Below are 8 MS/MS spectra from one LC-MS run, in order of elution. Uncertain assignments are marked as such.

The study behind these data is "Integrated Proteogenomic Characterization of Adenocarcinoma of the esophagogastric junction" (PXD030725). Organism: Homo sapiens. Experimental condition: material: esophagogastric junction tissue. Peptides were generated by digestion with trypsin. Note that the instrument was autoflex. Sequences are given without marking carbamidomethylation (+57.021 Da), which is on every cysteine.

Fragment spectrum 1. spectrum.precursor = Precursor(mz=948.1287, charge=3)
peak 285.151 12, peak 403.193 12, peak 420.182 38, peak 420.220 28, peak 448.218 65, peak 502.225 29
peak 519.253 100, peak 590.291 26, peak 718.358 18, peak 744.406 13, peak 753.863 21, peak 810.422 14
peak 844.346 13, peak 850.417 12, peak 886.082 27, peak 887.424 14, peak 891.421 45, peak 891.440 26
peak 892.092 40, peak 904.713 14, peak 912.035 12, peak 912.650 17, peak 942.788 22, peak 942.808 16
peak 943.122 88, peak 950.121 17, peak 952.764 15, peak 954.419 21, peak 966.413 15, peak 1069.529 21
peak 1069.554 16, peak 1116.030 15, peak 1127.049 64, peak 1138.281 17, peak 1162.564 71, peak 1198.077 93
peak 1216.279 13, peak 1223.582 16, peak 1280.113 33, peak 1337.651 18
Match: AVNYAADNQIYIAGHPAFVNYSTSQK, strong, 90%
Mods: none
Explained intensity: 53%
Peak annotations:
peak 285.151 12 <b3>, peak 403.193 12 <none>, peak 420.182 38 <none>, peak 420.220 28 <a4>, peak 448.218 65 <b4>, peak 502.225 29 <b5-NH3>
peak 519.253 100 <b5>, peak 590.291 26 <b6>, peak 718.358 18 <y13²⁺>, peak 744.406 13 <none>, peak 753.863 21 <y14²⁺>, peak 810.422 14 <y15²⁺>
peak 844.346 13 <none>, peak 850.417 12 <none>, peak 886.082 27 <none>, peak 887.424 14 <none>, peak 891.421 45 <y24³⁺>, peak 891.440 26 <none>
peak 892.092 40 <none>, peak 904.713 14 <none>, peak 912.035 12 <none>, peak 912.650 17 <none>, peak 942.788 22 <none>, peak 942.808 16 <none>
peak 943.122 88 <none>, peak 950.121 17 <none>, peak 952.764 15 <none>, peak 954.419 21 <none>, peak 966.413 15 <none>, peak 1069.529 21 <y19²⁺>
peak 1069.554 16 <none>, peak 1116.030 15 <none>, peak 1127.049 64 <y20²⁺>, peak 1138.281 17 <none>, peak 1162.564 71 <y21²⁺>, peak 1198.077 93 <y22²⁺>
peak 1216.279 13 <none>, peak 1223.582 16 <b11>, peak 1280.113 33 <none>, peak 1337.651 18 <none>

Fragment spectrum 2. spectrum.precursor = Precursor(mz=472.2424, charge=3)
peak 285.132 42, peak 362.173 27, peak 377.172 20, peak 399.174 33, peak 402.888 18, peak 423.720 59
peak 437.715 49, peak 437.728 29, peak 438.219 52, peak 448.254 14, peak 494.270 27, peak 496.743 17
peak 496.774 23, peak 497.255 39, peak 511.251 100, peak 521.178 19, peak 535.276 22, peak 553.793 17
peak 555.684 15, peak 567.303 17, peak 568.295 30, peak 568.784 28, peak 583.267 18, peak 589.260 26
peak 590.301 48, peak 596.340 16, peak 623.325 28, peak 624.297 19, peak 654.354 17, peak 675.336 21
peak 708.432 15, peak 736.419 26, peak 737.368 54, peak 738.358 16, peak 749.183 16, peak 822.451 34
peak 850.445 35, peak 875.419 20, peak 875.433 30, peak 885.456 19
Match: FHNPQIHFLVY, very strong, 99%
Mods: none
Explained intensity: 31%
Peak annotations:
peak 285.132 42 <b2>, peak 362.173 27 <none>, peak 377.172 20 <none>, peak 399.174 33 <b3>, peak 402.888 18 <none>, peak 423.720 59 <none>
peak 437.715 49 <b7²⁺>, peak 437.728 29 <none>, peak 438.219 52 <b7²⁺ isotope>, peak 448.254 14 <none>, peak 494.270 27 <none>, peak 496.743 17 <none>
peak 496.774 23 <none>, peak 497.255 39 <none>, peak 511.251 100 <b8²⁺>, peak 521.178 19 <none>, peak 535.276 22 <none>, peak 553.793 17 <none>
peak 555.684 15 <none>, peak 567.303 17 <none>, peak 568.295 30 <none>, peak 568.784 28 <none>, peak 583.267 18 <none>, peak 589.260 26 <none>
peak 590.301 48 <none>, peak 596.340 16 <none>, peak 623.325 28 <internal-PQIHF>, peak 624.297 19 <none>, peak 654.354 17 <none>, peak 675.336 21 <none>
peak 708.432 15 <none>, peak 736.419 26 <none>, peak 737.368 54 <b6>, peak 738.358 16 <none>, peak 749.183 16 <none>, peak 822.451 34 <none>
peak 850.445 35 <none>, peak 875.419 20 <none>, peak 875.433 30 <none>, peak 885.456 19 <none>

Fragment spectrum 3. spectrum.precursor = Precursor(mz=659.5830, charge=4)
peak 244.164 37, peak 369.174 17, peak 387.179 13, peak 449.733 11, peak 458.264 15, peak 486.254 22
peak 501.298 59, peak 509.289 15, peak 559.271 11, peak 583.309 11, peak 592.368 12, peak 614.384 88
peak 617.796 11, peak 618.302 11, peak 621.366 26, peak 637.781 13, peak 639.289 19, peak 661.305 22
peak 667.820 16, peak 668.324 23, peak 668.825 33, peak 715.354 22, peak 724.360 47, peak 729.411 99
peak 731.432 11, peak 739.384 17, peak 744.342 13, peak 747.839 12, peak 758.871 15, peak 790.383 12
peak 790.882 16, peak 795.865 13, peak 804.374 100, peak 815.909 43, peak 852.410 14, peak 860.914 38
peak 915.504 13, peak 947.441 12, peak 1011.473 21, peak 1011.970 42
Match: LSGHLLSASDDHTICLWDISAVPK, strong, 90%
Mods: only the fixed ones
Explained intensity: 65%
Peak annotations:
peak 244.164 37 <y2>, peak 369.174 17 <none>, peak 387.179 13 <none>, peak 449.733 11 <y8-NH3²⁺>, peak 458.264 15 <none>, peak 486.254 22 <none>
peak 501.298 59 <y5>, peak 509.289 15 <none>, peak 559.271 11 <none>, peak 583.309 11 <none>, peak 592.368 12 <none>, peak 614.384 88 <y6>
peak 617.796 11 <none>, peak 618.302 11 <none>, peak 621.366 26 <b6>, peak 637.781 13 <none>, peak 639.289 19 <none>, peak 661.305 22 <none>
peak 667.820 16 <b13²⁺>, peak 668.324 23 <b13²⁺ isotope>, peak 668.825 33 <b13²⁺ 2nd isotope>, peak 715.354 22 <b14-H2O²⁺>, peak 724.360 47 <b14²⁺>, peak 729.411 99 <y7>
peak 731.432 11 <none>, peak 739.384 17 <none>, peak 744.342 13 <none>, peak 747.839 12 <none>, peak 758.871 15 <none>, peak 790.383 12 <none>
peak 790.882 16 <none>, peak 795.865 13 <none>, peak 804.374 100 <b15²⁺>, peak 815.909 43 <none>, peak 852.410 14 <none>, peak 860.914 38 <b16²⁺>
peak 915.504 13 <y8>, peak 947.441 12 <none>, peak 1011.473 21 <b18²⁺>, peak 1011.970 42 <b18²⁺ isotope>

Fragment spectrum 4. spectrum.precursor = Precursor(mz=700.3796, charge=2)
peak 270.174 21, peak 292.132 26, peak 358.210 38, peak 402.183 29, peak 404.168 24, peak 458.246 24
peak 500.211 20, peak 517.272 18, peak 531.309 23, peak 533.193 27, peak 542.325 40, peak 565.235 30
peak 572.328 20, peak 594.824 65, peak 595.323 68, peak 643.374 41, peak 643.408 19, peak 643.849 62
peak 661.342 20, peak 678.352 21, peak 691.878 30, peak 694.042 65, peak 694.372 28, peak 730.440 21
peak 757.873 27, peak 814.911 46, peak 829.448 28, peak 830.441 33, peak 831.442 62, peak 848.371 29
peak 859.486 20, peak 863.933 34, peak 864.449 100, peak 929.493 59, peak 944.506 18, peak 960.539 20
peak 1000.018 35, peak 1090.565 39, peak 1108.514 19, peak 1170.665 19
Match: LPVFNWTALKPN, very strong, 99%
Mods: none
Explained intensity: 31%
Peak annotations:
peak 270.174 21 <none>, peak 292.132 26 <none>, peak 358.210 38 <y3>, peak 402.183 29 <none>, peak 404.168 24 <none>, peak 458.246 24 <none>
peak 500.211 20 <none>, peak 517.272 18 <none>, peak 531.309 23 <none>, peak 533.193 27 <none>, peak 542.325 40 <y5>, peak 565.235 30 <none>
peak 572.328 20 <none>, peak 594.824 65 <none>, peak 595.323 68 <y10²⁺>, peak 643.374 41 <y6>, peak 643.408 19 <none>, peak 643.849 62 <y11²⁺>
peak 661.342 20 <none>, peak 678.352 21 <none>, peak 691.878 30 <precursor-NH3²⁺>, peak 694.042 65 <none>, peak 694.372 28 <none>, peak 730.440 21 <none>
peak 757.873 27 <none>, peak 814.911 46 <none>, peak 829.448 28 <y7>, peak 830.441 33 <none>, peak 831.442 62 <none>, peak 848.371 29 <none>
peak 859.486 20 <none>, peak 863.933 34 <none>, peak 864.449 100 <none>, peak 929.493 59 <b8>, peak 944.506 18 <none>, peak 960.539 20 <none>
peak 1000.018 35 <none>, peak 1090.565 39 <y9>, peak 1108.514 19 <none>, peak 1170.665 19 <b10>

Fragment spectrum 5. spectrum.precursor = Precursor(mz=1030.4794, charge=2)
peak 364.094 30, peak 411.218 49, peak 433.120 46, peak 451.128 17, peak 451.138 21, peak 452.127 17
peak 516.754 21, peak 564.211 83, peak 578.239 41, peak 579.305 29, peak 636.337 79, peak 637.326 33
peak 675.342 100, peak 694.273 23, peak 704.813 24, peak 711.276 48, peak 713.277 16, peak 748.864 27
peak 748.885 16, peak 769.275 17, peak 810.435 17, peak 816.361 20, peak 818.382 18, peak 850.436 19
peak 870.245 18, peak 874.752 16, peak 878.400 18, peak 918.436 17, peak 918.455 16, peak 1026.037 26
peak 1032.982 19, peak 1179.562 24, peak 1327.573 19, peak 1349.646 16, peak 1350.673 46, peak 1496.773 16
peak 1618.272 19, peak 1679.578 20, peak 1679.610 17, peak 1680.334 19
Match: IPEAPAGPPSDFGLFLSDDD, strong, 90%
Mods: none
Explained intensity: 39%
Peak annotations:
peak 364.094 30 <y3>, peak 411.218 49 <b4>, peak 433.120 46 <y4-H2O>, peak 451.128 17 <y4>, peak 451.138 21 <none>, peak 452.127 17 <none>
peak 516.754 21 <none>, peak 564.211 83 <y5>, peak 578.239 41 <none>, peak 579.305 29 <b6>, peak 636.337 79 <b7>, peak 637.326 33 <none>
peak 675.342 100 <none>, peak 694.273 23 <none>, peak 704.813 24 <none>, peak 711.276 48 <y6>, peak 713.277 16 <none>, peak 748.864 27 <none>
peak 748.885 16 <none>, peak 769.275 17 <none>, peak 810.435 17 <none>, peak 816.361 20 <none>, peak 818.382 18 <none>, peak 850.436 19 <none>
peak 870.245 18 <none>, peak 874.752 16 <none>, peak 878.400 18 <none>, peak 918.436 17 <none>, peak 918.455 16 <none>, peak 1026.037 26 <none>
peak 1032.982 19 <none>, peak 1179.562 24 <b12>, peak 1327.573 19 <y12>, peak 1349.646 16 <b14>, peak 1350.673 46 <none>, peak 1496.773 16 <none>
peak 1618.272 19 <none>, peak 1679.578 20 <none>, peak 1679.610 17 <none>, peak 1680.334 19 <none>

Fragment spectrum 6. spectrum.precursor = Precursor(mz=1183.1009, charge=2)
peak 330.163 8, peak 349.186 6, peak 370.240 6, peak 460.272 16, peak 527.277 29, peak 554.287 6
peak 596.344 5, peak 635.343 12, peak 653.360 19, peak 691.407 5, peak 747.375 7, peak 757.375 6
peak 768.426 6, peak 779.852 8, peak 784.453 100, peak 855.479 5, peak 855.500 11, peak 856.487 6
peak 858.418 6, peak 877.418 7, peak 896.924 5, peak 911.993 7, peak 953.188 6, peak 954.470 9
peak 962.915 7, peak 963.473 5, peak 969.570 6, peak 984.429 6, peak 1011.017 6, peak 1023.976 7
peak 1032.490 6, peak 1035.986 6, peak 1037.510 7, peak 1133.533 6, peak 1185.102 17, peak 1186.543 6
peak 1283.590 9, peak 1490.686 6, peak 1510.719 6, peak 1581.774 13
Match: ALNVEPDGT(-h2o)GLTCSLAPNIISQL, very weak, 15%; ALNVEPD(-h2o)GTGLTCSLAPNIISQL, very weak, 10%; ALNVEPDGTGLT(-h2o)CSLAPNIISQL, very weak, 5%
Positional isomers that this scan does not fully resolve.
Peak annotations for the first candidate:
peak 330.163 8 <y3-NH3>, peak 349.186 6 <none>, peak 370.240 6 <none>, peak 460.272 16 <y4>, peak 527.277 29 <b5>, peak 554.287 6 <none>
peak 596.344 5 <none>, peak 635.343 12 <none>, peak 653.360 19 <internal-PNIISQ>, peak 691.407 5 <none>, peak 747.375 7 <none>, peak 757.375 6 <none>
peak 768.426 6 <none>, peak 779.852 8 <none>, peak 784.453 100 <y7>, peak 855.479 5 <none>, peak 855.500 11 <y8>, peak 856.487 6 <none>
peak 858.418 6 <none>, peak 877.418 7 <none>, peak 896.924 5 <none>, peak 911.993 7 <none>, peak 953.188 6 <none>, peak 954.470 9 <none>
peak 962.915 7 <none>, peak 963.473 5 <none>, peak 969.570 6 <none>, peak 984.429 6 <none>, peak 1011.017 6 <none>, peak 1023.976 7 <none>
peak 1032.490 6 <b11-NH3>, peak 1035.986 6 <none>, peak 1037.510 7 <none>, peak 1133.533 6 <b12-NH3>, peak 1185.102 17 <none>, peak 1186.543 6 <none>
peak 1283.590 9 <none>, peak 1490.686 6 <none>, peak 1510.719 6 <b15>, peak 1581.774 13 <b16>

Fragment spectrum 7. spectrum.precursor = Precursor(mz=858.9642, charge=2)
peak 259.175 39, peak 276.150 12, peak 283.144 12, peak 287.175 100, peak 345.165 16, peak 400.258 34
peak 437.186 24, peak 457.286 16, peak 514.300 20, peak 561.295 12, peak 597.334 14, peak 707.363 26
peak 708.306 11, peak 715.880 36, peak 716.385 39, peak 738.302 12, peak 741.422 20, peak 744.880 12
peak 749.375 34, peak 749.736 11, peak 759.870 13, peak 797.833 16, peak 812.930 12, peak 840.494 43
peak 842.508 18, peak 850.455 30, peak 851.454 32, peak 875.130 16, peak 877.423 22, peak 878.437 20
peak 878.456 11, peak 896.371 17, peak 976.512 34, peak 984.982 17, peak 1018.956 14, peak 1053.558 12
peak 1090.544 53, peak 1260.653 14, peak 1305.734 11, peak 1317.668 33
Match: (+26)-LFIGGLNVQTSESGLR, strong, 90%
Mods: an acetaldehyde adduct on the N-terminus
Explained intensity: 59%
Peak annotations:
peak 259.175 39 <none>, peak 276.150 12 <none>, peak 283.144 12 <none>, peak 287.175 100 <b2>, peak 345.165 16 <none>, peak 400.258 34 <b3>
peak 437.186 24 <none>, peak 457.286 16 <none>, peak 514.300 20 <b5>, peak 561.295 12 <y5>, peak 597.334 14 <none>, peak 707.363 26 <y14-NH3²⁺>
peak 708.306 11 <none>, peak 715.880 36 <y14²⁺>, peak 716.385 39 <y14²⁺ isotope>, peak 738.302 12 <none>, peak 741.422 20 <b7>, peak 744.880 12 <none>
peak 749.375 34 <y7>, peak 749.736 11 <none>, peak 759.870 13 <none>, peak 797.833 16 <none>, peak 812.930 12 <none>, peak 840.494 43 <b8>
peak 842.508 18 <none>, peak 850.455 30 <precursor-NH3²⁺>, peak 851.454 32 <none>, peak 875.130 16 <none>, peak 877.423 22 <y8>, peak 878.437 20 <none>
peak 878.456 11 <none>, peak 896.371 17 <none>, peak 976.512 34 <y9>, peak 984.982 17 <none>, peak 1018.956 14 <none>, peak 1053.558 12 <none>
peak 1090.544 53 <y10>, peak 1260.653 14 <y12>, peak 1305.734 11 <none>, peak 1317.668 33 <y13>

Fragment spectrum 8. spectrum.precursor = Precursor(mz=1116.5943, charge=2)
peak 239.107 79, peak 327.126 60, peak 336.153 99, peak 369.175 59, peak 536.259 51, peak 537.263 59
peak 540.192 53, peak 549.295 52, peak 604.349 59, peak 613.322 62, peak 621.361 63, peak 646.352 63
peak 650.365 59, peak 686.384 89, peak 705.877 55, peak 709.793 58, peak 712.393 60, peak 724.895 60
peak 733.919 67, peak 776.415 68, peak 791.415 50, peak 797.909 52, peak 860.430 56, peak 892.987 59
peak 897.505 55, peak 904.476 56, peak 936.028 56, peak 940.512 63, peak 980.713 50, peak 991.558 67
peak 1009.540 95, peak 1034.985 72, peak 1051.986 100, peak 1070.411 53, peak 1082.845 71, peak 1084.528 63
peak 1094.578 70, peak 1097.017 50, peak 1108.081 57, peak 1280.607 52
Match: DVPLTIKDPAVGFLETISPGY, weak, 50%
Peak annotations:
peak 239.107 79 <y2>, peak 327.126 60 <none>, peak 336.153 99 <y3>, peak 369.175 59 <none>, peak 536.259 51 <none>, peak 537.263 59 <none>
peak 540.192 53 <none>, peak 549.295 52 <none>, peak 604.349 59 <none>, peak 613.322 62 <none>, peak 621.361 63 <b6-H2O>, peak 646.352 63 <none>
peak 650.365 59 <none>, peak 686.384 89 <none>, peak 705.877 55 <none>, peak 709.793 58 <none>, peak 712.393 60 <none>, peak 724.895 60 <none>
peak 733.919 67 <b14²⁺>, peak 776.415 68 <none>, peak 791.415 50 <none>, peak 797.909 52 <none>, peak 860.430 56 <none>, peak 892.987 59 <none>
peak 897.505 55 <none>, peak 904.476 56 <y17²⁺>, peak 936.028 56 <none>, peak 940.512 63 <b18-NH3²⁺>, peak 980.713 50 <none>, peak 991.558 67 <none>
peak 1009.540 95 <y19²⁺>, peak 1034.985 72 <none>, peak 1051.986 100 <none>, peak 1070.411 53 <none>, peak 1082.845 71 <none>, peak 1084.528 63 <none>
peak 1094.578 70 <none>, peak 1097.017 50 <none>, peak 1108.081 57 <precursor-NH3²⁺>, peak 1280.607 52 <none>